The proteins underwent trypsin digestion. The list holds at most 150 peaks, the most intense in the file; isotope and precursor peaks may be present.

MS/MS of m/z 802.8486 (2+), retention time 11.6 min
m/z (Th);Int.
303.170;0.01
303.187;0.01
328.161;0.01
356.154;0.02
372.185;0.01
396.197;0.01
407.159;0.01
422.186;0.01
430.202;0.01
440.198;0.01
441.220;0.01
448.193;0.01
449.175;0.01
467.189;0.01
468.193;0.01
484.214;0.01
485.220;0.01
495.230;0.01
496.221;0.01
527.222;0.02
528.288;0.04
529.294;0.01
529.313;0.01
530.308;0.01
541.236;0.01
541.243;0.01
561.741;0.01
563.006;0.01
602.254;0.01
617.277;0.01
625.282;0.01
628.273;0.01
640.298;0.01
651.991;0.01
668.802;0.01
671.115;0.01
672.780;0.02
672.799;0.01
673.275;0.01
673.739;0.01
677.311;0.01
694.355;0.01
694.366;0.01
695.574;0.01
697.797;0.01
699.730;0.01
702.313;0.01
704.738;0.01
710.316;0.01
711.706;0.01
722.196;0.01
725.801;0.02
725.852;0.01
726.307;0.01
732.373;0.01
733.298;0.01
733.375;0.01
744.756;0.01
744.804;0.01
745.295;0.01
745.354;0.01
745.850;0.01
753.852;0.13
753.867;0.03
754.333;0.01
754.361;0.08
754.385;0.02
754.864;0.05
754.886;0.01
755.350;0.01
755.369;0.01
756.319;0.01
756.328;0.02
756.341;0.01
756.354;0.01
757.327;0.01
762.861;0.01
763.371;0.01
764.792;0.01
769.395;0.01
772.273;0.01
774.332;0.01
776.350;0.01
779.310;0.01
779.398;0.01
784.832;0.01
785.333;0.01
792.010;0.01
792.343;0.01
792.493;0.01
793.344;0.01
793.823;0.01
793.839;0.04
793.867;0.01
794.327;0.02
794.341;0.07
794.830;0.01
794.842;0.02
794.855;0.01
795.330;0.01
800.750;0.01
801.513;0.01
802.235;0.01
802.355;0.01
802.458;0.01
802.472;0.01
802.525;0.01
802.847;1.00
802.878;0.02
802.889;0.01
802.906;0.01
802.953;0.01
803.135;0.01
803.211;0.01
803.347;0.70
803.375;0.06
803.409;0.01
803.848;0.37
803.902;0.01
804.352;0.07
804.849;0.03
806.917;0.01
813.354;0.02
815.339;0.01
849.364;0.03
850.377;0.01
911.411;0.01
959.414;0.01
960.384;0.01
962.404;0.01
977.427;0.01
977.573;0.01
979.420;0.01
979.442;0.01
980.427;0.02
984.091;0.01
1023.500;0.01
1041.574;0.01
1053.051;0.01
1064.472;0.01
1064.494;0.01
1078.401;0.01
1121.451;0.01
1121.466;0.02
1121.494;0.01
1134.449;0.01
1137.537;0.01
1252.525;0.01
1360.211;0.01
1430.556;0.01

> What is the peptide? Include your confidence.
GPGGSQGSQGPS[+79.9663]PQGAR
Confidence: near certain

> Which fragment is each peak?
- 328.161: a5
- 356.154: b5
- 467.189: b6-NH3
- 484.214: b6
- 528.288: y5
- 529.294: y5 isotope
- 541.243: b7
- 625.282: y12^2+
- 628.273: b8
- 694.355: y7-H3PO4
- 725.801: y15^2+
- 726.307: y15^2+ isotope
- 753.852: precursor-H3PO4^2+
- 756.328: b9
- 757.327: b9 isotope
- 774.332: y16^2+
- 792.343: y7
- 793.344: y7 isotope
- 793.839: precursor-H2O^2+
- 794.327: precursor-NH3^2+
- 794.341: precursor-H2O^2+ isotope
- 794.830: precursor-NH3^2+ isotope
- 794.842: precursor-H2O^2+ 2nd isotope
- 802.847: precursor^2+
- 813.354: b10
- 849.364: y8
- 959.414: y9-H2O
- 960.384: y9-NH3
- 977.427: y9
- 979.420: b12-H3PO4
- 1023.500: y11-H3PO4
- 1064.472: y10
- 1121.466: y11
- 1430.556: b16